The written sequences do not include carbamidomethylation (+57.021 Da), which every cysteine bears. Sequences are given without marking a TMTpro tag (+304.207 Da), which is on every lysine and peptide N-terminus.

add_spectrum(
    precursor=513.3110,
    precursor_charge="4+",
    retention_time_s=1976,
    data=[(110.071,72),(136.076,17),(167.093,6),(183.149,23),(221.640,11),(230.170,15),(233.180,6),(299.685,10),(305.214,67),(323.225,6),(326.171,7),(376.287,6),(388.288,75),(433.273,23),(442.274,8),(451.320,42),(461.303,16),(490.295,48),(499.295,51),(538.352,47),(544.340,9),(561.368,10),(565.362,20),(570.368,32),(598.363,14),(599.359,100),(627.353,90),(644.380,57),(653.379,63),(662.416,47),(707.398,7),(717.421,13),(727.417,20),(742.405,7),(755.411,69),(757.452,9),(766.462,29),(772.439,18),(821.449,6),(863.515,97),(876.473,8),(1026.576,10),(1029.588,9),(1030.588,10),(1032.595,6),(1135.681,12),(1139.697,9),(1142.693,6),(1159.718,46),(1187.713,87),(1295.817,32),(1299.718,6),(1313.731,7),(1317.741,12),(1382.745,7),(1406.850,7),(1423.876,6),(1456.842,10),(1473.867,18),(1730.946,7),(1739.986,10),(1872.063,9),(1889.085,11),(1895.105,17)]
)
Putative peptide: QGHQKPLDSK
Conf.: secure
Modified residues: only the fixed ones
Monoisotopic mass: 2049.2153 Da
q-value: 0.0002
Protein: Kelch-like protein 2 (Klhl2, F1LZF0)
Neutral mass: 2049.215 Da
Residues whose order the peaks leave open: none
Peak annotations: 451.320 y1; 538.352 y2; 653.379 y3; 766.462 y4; 863.515 y5; 1295.817 y6; 1423.876 y7; 433.273 b1; 490.295 b2; 627.353 b3; 755.411 b4; 1187.713 b5; 1406.850 y7-NH3; 599.359 a3; 727.417 a4; 1159.718 a5; 326.171 PLD internal; 561.368 QK internal; 110.071 immonium H; 305.214 tag ion

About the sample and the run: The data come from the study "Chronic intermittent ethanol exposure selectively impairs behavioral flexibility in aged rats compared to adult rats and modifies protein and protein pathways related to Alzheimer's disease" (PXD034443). The sample material stems from Rattus norvegicus. Sample details: material: hippocampus; time: young adult (8 weeks old at start); tmt mix: ethanol gavage and water gavage rats; fraction: 8. Proteins were proteolysed with trypsin. Acquired on Q Exactive HF.